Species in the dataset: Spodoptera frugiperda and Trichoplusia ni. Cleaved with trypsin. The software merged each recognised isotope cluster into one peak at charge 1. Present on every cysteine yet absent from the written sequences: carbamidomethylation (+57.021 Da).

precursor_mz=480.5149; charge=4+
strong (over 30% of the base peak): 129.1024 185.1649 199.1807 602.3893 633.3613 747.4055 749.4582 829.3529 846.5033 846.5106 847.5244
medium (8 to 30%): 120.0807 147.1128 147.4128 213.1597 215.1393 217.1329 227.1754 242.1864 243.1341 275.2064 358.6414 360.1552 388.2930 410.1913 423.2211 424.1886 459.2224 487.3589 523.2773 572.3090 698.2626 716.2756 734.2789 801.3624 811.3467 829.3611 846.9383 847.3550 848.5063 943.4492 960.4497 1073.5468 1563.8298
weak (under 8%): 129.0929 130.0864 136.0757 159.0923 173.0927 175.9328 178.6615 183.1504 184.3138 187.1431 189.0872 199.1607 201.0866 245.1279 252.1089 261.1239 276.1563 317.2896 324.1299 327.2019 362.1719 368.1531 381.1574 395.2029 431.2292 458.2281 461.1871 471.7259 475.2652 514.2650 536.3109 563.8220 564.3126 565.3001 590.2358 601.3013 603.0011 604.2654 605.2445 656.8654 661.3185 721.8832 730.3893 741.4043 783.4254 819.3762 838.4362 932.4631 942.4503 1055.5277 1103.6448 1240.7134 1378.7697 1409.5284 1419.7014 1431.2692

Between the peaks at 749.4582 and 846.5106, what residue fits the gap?
The separation is 97.0524, consistent with proline (P) at residue mass 97.0528.

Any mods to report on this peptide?
No, nothing to report.

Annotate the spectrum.
m/z 147.1128: y1 +K
m/z 275.2064: y2 +K
m/z 388.2930: y3 +L
m/z 487.3589: y4 +V
m/z 602.3893: y5 +D
m/z 749.4582: y6 +F
m/z 846.5106: y7 +P
m/z 1103.6448: y10 +GSI
m/z 1240.7134: y11 +H
m/z 1563.8298: y14 +ADH
m/z 846.9383: y15^2 +E
m/z 227.1754: b2 +IL
m/z 960.4497: b9
m/z 1073.5468: b10 +I
m/z 129.1024: y1-H2O
m/z 130.0864: y1-NH3
m/z 838.4362: y15-NH3^2
m/z 942.4503: b9-H2O
m/z 471.7259: b9-H2O^2
m/z 1055.5277: b10-H2O
m/z 199.1807: a2
m/z 932.4631: a9
m/z 324.1299: int. ADH
m/z 360.1552: int. PFD
m/z 362.1719: int. FDV
m/z 395.2029: int. HGSI
m/z 459.2224: int. PFDV
m/z 461.1871: int. ADHH
m/z 572.3090: int. PFDVL
m/z 120.0807: Imm-F
m/z 943.4492: b9-H2O iso1

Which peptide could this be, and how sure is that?
ILEADHHGSIPFDVLKK (confidence 99%)